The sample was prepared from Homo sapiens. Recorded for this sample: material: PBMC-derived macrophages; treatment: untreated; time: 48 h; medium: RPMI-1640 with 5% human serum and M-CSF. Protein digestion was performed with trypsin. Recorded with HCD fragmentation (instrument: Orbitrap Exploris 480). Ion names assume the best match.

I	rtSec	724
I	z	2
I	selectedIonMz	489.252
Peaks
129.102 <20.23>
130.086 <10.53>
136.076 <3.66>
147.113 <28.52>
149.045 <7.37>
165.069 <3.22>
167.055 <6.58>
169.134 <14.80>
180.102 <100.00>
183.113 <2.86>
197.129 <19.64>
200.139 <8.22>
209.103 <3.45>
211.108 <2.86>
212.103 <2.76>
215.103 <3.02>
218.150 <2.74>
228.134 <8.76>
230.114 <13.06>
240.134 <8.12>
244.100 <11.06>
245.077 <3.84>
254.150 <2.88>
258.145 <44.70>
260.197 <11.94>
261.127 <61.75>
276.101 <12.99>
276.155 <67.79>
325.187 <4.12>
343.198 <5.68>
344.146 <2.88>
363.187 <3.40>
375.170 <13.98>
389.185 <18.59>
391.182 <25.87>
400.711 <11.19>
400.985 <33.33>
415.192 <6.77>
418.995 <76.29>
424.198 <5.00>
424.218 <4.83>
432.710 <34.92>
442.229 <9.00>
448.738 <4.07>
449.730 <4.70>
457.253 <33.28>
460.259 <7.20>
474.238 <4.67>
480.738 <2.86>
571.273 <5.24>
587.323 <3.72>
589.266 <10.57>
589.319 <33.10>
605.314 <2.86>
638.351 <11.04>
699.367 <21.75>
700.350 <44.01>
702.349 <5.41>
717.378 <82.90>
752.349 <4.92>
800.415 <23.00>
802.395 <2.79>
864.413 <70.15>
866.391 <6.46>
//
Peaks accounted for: y_1 +K at 147.113 | y_2 +E at 276.155 | y_3 +D at 391.182 | y_5 +VV at 589.319 | y_6 +Q at 717.378 | y_7 +M(+15.99) at 864.413 | y_7(2+) at 432.710 | b_2 +IM(+15.99) at 261.127 | b_3 +Q at 389.185 | b_5 +VV at 587.323 | b_6 +D at 702.349 | y_1-H2O at 129.102 | y_1-NH3 at 130.086 | y_2-H2O at 258.145 | y_6-H2O at 699.367 | y_6-NH3 at 700.350 | y_7-CH4SO at 800.415 | y_7-CH4SO(2+) at 400.711 | y_7-NH3(2+) at 424.198 | b_2-CH4SO at 197.129 | b_3-CH4SO at 325.187 | b_6-CH4SO at 638.351 | prec-CH4SO(2+) at 457.253 | prec-NH3(2+) at 480.738 | int. QV-CO at 200.139 | int. VD at 215.103 | int. QV at 228.134 | int. DE at 245.077 | int. M(+15.99)Q at 276.101 | int. VDE at 344.146 | int. M(+15.99)QV at 375.170 | int. QVVD at 442.229 | int. M(+15.99)QVV at 474.238
Peptide call: IM(+15.99)QVVDEK
Estimated confidence: 99%
Formula: C41H72N10O15S
Bond coverage: 6 of 7
Source protein: Acid ceramidase (ASAH1, Q13510)
Position in protein: 93-100
Organism: Homo sapiens
Observed mass: 976.489 Da
Residues the ladder does not order: none